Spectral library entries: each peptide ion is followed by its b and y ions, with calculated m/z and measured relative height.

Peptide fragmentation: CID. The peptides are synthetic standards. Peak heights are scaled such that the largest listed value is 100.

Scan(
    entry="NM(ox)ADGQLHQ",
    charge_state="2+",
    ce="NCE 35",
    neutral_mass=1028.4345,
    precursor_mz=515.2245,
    mz=np.array([147.076, 262.086, 263.143, 284.135, 333.123, 397.219, 442.190, 448.150, 458.203, 525.278, 582.299, 633.230, 697.326, 746.314, 768.363, 883.373]),
    h=np.array([2, 53, 6, 16, 14, 17, 7, 17, 18, 2, 27, 5, 45, 5, 100, 10]),
    ann=["y1", "b2", "y4²⁺", "y2", "b3", "y3", "b8²⁺", "b4", "y8²⁺", "y4", "y5", "b6", "y6", "b7", "y7", "b8"]
)

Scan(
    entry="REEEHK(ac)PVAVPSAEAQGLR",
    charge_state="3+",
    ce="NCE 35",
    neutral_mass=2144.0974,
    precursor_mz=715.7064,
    mz=np.array([286.151, 341.151, 345.224, 415.194, 416.220, 426.204, 464.746, 473.283, 474.730, 514.280, 524.265, 544.320, 549.799, 559.783, 599.333, 609.317, 647.859, 657.844, 673.363, 681.295, 701.360, 732.912, 736.878, 744.400, 801.400, 831.432, 836.918, 851.401, 865.963, 900.947, 928.485, 929.458, 930.484, 986.000, 1027.553, 1098.590, 1118.559, 1217.627, 1294.711]),
    h=np.array([1, 2, 1, 3, 2, 15, 19, 4, 2, 4, 17, 7, 1, 58, 2, 100, 14, 2, 6, 7, 4, 4, 2, 4, 4, 4, 2, 21, 2, 3, 81, 36, 7, 2, 8, 6, 3, 8, 6]),
    ann=["b2", "b5²⁺", "y3", "b3", "y8²⁺", "b6²⁺", "y9²⁺", "y4", "b7²⁺", "y10²⁺", "b8²⁺", "y5", "y11²⁺", "b9²⁺", "y12²⁺", "b10²⁺", "y13²⁺", "b11²⁺", "y6", "b5", "b12²⁺", "y14²⁺", "b13²⁺", "y7", "b14²⁺", "y8", "b15²⁺", "b6", "y16²⁺", "b16²⁺", "y9", "b17²⁺", "y17²⁺", "b18²⁺", "y10", "y11", "b9", "b10", "y13"]
)

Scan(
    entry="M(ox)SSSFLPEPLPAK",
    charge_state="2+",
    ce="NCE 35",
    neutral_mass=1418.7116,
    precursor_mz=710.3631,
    mz=np.array([235.075, 315.203, 322.107, 409.139, 428.287, 525.340, 556.207, 636.845, 654.382, 669.291, 751.435, 864.519, 895.387, 992.439, 1011.587, 1098.619, 1105.523, 1185.651, 1272.683, 1273.613]),
    h=np.array([5, 15, 2, 1, 5, 12, 5, 1, 2, 32, 100, 28, 7, 2, 11, 13, 21, 8, 2, 4]),
    ann=["b2", "y3", "b3", "b4", "y4", "y5", "b5", "y12²⁺", "y6", "b6", "y7", "y8", "b8", "b9", "y9", "y10", "b10", "y11", "y12", "b12"]
)

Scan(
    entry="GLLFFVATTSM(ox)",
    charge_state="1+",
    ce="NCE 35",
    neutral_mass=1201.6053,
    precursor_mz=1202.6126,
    mz=np.array([455.181, 526.218, 578.334, 625.286, 677.402, 748.439, 772.355, 849.487, 919.423, 950.535, 1032.507, 1037.567]),
    h=np.array([5, 16, 13, 18, 47, 100, 16, 92, 16, 84, 11, 37]),
    ann=["y4", "y5", "b5", "y6", "b6", "b7", "y7", "b8", "y8", "b9", "y9", "b10"]
)

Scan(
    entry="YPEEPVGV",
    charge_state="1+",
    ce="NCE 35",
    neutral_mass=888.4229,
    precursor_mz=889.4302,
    mz=np.array([261.123, 274.176, 371.229, 390.166, 500.271, 519.209, 616.261, 629.314, 715.330, 726.367, 772.351]),
    h=np.array([6, 3, 94, 12, 17, 100, 14, 5, 91, 34, 65]),
    ann=["b2", "y3", "y4", "b3", "y5", "b4", "b5", "y6", "b6", "y7", "b7"]
)

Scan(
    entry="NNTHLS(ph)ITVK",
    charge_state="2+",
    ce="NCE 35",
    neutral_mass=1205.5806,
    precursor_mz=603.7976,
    mz=np.array([229.093, 246.181, 290.646, 314.159, 330.141, 347.229, 370.701, 374.145, 430.687, 439.231, 460.313, 467.200, 481.211, 489.755, 530.745, 546.776, 580.284, 627.311, 740.395, 747.282, 860.366, 877.454, 961.414, 978.502, 1060.482]),
    h=np.array([18, 9, 2, 2, 8, 27, 6, 2, 4, 14, 24, 21, 18, 20, 10, 100, 38, 26, 18, 2, 10, 24, 4, 14, 14]),
    ann=["b2", "y2", "b5²⁺", "y5²⁺", "b3", "y3", "y6²⁺", "b6²⁺", "b7²⁺", "y7²⁺", "y4", "b4", "b8²⁺", "y8²⁺", "b9²⁺", "y9²⁺", "b5", "y5", "y6", "b6", "b7", "y7", "b8", "y8", "b9"]
)

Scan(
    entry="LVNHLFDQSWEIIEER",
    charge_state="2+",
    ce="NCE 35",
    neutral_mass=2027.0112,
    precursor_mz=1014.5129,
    mz=np.array([304.162, 433.204, 464.262, 531.267, 546.288, 577.346, 595.296, 620.809, 652.810, 659.372, 685.330, 724.414, 726.344, 741.872, 782.886, 788.415, 839.441, 851.415, 862.936, 908.437, 927.457, 967.500, 974.494, 1054.532, 1061.526, 1189.585, 1240.611, 1304.612, 1369.654, 1451.680, 1482.738, 1564.764, 1595.822, 1701.823, 1724.864, 1815.866, 1853.907]),
    h=np.array([2, 9, 9, 2, 19, 29, 3, 2, 6, 26, 5, 24, 3, 4, 1, 20, 68, 36, 4, 55, 6, 36, 61, 18, 50, 69, 10, 48, 12, 100, 10, 49, 15, 3, 12, 2, 10]),
    ann=["y2", "y3", "b4", "y8²⁺", "y4", "b5", "y9²⁺", "b10²⁺", "y10²⁺", "y5", "b11²⁺", "b6", "y11²⁺", "b12²⁺", "y12²⁺", "y6", "b7", "y13²⁺", "b14²⁺", "y14²⁺", "b15²⁺", "b8", "y7", "b9", "y8", "y9", "b10", "y10", "b11", "y11", "b12", "y12", "b13", "y13", "b14", "y14", "b15"]
)

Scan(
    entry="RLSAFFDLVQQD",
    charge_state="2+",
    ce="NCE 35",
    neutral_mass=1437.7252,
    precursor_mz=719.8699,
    mz=np.array([262.103, 357.224, 390.162, 428.262, 475.758, 489.230, 525.293, 575.330, 589.322, 602.314, 653.351, 837.425, 864.410, 950.509, 1011.478, 1049.578, 1082.515, 1169.547, 1177.636]),
    h=np.array([10, 2, 17, 4, 6, 9, 12, 14, 8, 6, 46, 12, 8, 33, 4, 100, 1, 1, 42]),
    ann=["y2", "b3", "y3", "b4", "b8²⁺", "y4", "b9²⁺", "b5", "b10²⁺", "y5", "b11²⁺", "b7", "y7", "b8", "y8", "b9", "y9", "y10", "b10"]
)

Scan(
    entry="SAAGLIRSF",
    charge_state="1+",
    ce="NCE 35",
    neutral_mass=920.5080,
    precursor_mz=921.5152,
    mz=np.array([287.135, 400.219, 409.219, 513.303, 522.303, 635.388, 669.404, 692.409, 756.436, 763.446, 834.483]),
    h=np.array([3, 25, 13, 12, 7, 9, 100, 15, 49, 9, 3]),
    ann=["b4", "b5", "y3", "b6", "y4", "y5", "b7", "y6", "b8", "y7", "y8"]
)

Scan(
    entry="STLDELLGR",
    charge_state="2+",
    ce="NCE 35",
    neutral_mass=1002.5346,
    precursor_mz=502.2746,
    mz=np.array([175.119, 189.087, 229.658, 232.140, 294.179, 302.171, 345.224, 351.693, 408.235, 417.198, 458.309, 546.241, 587.351, 659.325, 702.378, 772.409, 815.462, 829.430, 916.510]),
    h=np.array([6, 59, 9, 64, 1, 20, 51, 6, 56, 43, 52, 14, 32, 22, 71, 40, 100, 8, 1]),
    ann=["y1", "b2", "y4²⁺", "y2", "y5²⁺", "b3", "y3", "y6²⁺", "y7²⁺", "b4", "y4", "b5", "y5", "b6", "y6", "b7", "y7", "b8", "y8"]
)

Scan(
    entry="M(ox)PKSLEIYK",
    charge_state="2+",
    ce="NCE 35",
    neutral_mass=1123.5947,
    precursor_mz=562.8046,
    mz=np.array([245.095, 310.176, 373.190, 423.260, 440.761, 489.287, 552.303, 665.387, 702.349, 752.419, 815.433, 880.514, 977.567, 978.496]),
    h=np.array([14, 31, 7, 38, 97, 28, 10, 10, 28, 100, 41, 66, 10, 34]),
    ann=["b2", "y2", "b3", "y3", "y7²⁺", "y8²⁺", "y4", "y5", "b6", "y6", "b7", "y7", "y8", "b8"]
)

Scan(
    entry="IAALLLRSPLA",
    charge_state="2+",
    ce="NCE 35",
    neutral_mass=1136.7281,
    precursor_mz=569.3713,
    mz=np.array([185.128, 203.139, 256.166, 300.192, 369.250, 385.250, 387.224, 419.779, 441.792, 468.305, 477.311, 482.334, 512.829, 524.847, 543.325, 595.418, 656.409, 751.519, 769.493, 838.551, 882.577, 935.604, 953.614, 1024.651, 1048.688]),
    h=np.array([7, 2, 13, 20, 35, 2, 34, 2, 2, 24, 13, 63, 8, 100, 49, 24, 79, 53, 46, 40, 11, 8, 12, 2, 1]),
    ann=["b2", "y2", "b3", "y3", "b4", "y7²⁺", "y4", "b8²⁺", "y8²⁺", "b9²⁺", "y9²⁺", "b5", "y10²⁺", "b10²⁺", "y5", "b6", "y6", "b7", "y7", "b8", "y8", "b9", "y9", "y10", "b10"]
)

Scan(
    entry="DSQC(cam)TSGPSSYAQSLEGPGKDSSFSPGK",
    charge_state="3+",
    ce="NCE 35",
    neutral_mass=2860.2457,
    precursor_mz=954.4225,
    mz=np.array([301.187, 331.125, 491.155, 535.287, 553.777, 582.288, 592.203, 646.810, 679.235, 703.352, 709.352, 736.257, 746.868, 810.897, 824.378, 846.415, 920.341, 927.947, 971.463, 1014.979, 1063.505, 1092.016, 1106.548, 1135.532, 1163.569, 1170.437, 1186.056, 1237.524, 1266.071, 1330.101, 1698.691]),
    h=np.array([1, 1, 5, 2, 3, 9, 4, 4, 5, 1, 3, 3, 8, 6, 2, 10, 2, 14, 9, 2, 69, 100, 2, 84, 3, 1, 60, 3, 47, 2, 1]),
    ann=["y3", "b3", "b4", "y5", "y11²⁺", "y12²⁺", "b5", "y13²⁺", "b6", "y14²⁺", "y7", "b7", "y15²⁺", "y16²⁺", "y8", "y17²⁺", "b9", "y18²⁺", "y19²⁺", "y20²⁺", "y21²⁺", "y22²⁺", "y11", "y23²⁺", "y12", "b11", "y24²⁺", "b24²⁺", "y25²⁺", "y26²⁺", "b16"]
)